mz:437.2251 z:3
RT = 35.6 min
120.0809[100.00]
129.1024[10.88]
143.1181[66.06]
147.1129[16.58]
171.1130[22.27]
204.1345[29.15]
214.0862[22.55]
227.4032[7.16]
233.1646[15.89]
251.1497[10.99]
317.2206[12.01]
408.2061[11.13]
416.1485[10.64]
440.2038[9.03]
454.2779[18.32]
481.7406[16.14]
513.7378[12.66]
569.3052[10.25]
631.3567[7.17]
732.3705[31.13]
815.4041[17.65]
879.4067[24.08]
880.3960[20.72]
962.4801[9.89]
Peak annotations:
* 147.1129 = y1 +K
* 204.1345 = y2 +G
* 317.2206 = y3 +L
* 454.2779 = y4 +H
* 569.3052 = y5 +D
* 732.3705 = y6 +Y
* 879.4067 = y7 +M[+15.9949]
* 440.2038 = y7++
* 513.7378 = y8++ +F
* 171.1130 = b2 +IG
* 129.1024 = y1-H2O
* 815.4041 = y7-CH4SO
* 408.2061 = y7-CH4SO++
* 962.4801 = y8-CH4SO
* 481.7406 = y8-CH4SO++
* 143.1181 = a2
* 251.1497 = HL internal
* 120.0809 = imm. F
Top hit: IGLFM[+15.9949]YDHLGK
Match confidence: 99%
PTMs: oxidation on M5
Calculated mass: 1308.6536 Da
Mass error: -0.1 ppm
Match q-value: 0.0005

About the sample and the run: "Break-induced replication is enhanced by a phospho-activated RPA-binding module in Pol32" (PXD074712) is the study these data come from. Species listed for the study: Escherichia coli and Saccharomyces cerevisiae. Sample details: material: recombinant Trx-Pol32 RBM (aa 248-264) fusion protein expressed in E. coli; treatment: in vitro kinase reaction with TAP-tagged Cdc7. Proteins were cut into peptides with trypsin. Instrument = Orbitrap Exploris 480; fragmentation = HCD.